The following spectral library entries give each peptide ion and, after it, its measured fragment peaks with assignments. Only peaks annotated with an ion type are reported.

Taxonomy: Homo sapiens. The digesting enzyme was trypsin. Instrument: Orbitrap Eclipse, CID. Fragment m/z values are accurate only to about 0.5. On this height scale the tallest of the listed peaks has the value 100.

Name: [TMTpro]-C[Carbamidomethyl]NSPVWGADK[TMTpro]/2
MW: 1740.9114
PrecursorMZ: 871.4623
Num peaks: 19
451.33 70 y1
566.36 21 y2
579.35 16 b2
637.39 13 y3
638.36 16 a3
666.35 59 b3
694.42 61 y4
834.45 18 a5
880.50 33 y5
1048.52 61 b6
1049.56 12 b6+i
1076.62 74 y7
1077.64 17 y7+i
1105.55 16 b7
1163.65 20 y8
1176.62 23 b8
1277.73 23 y9
1291.58 100 b9
1292.66 21 b9+i
How sure: 99%

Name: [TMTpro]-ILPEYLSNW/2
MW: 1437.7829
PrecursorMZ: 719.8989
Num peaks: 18
319.16 15 y2
389.12 13 y3-NH3
406.21 35 y3
418.34 19 b1
519.29 22 y4
531.39 68 b2
682.35 23 y5
757.49 44 b4
908.45 47 y7
909.41 11 y7+i
920.57 60 b5
921.58 17 b5+i
1021.59 18 y8
1033.65 100 b6
1034.67 18 b6+i
1120.67 63 b7
1121.68 12 b7+i
1234.76 15 b8
How sure: 99%